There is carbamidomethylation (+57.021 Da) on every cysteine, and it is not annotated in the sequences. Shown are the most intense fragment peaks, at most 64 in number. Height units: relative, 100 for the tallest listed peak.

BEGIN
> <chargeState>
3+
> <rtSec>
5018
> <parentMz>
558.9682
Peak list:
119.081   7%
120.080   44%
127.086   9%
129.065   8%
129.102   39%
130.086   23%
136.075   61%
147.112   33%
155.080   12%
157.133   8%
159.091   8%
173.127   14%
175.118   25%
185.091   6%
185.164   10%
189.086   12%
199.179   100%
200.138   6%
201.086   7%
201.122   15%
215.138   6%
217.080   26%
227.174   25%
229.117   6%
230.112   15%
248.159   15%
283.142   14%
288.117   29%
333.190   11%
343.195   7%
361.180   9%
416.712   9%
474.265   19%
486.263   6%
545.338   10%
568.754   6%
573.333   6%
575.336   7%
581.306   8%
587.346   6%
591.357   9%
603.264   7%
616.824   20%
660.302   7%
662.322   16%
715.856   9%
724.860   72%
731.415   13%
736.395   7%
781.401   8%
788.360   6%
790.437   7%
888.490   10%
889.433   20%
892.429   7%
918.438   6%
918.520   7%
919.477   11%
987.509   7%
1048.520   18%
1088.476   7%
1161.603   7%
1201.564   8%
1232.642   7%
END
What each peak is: y1 +K (147.112), y2 +T (248.159), y7 (790.437), y8 +E (919.477), y9 +E (1048.520), y10 +L (1161.603), y10 2+ (581.306), y11 +A (1232.642), y11 2+ (616.824), y13 2+ +SE (724.860), y14 2+ +I (781.401), b2 +LI (227.174), y1-H2O (129.102), y1-NH3 (130.086), y13-H2O 2+ (715.856), a2 (199.179), int. SEA (288.117), int. RSEL (486.263)
Possible sequences:
* LISEALEEGRSELTK (99%)
Precursor error: -0.5 ppm | Intensity explained: 44% | Observed mass: 1673.883 Da | Stretches of unproven order: S3-E4, G9-L13

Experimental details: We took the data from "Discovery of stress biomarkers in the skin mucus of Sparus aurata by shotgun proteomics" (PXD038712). The analysed material came from Sparus aurata. Experimental condition: material: skin mucus; treatment: hypoxia. Proteolysis: trypsin. Data were collected on Q Exactive.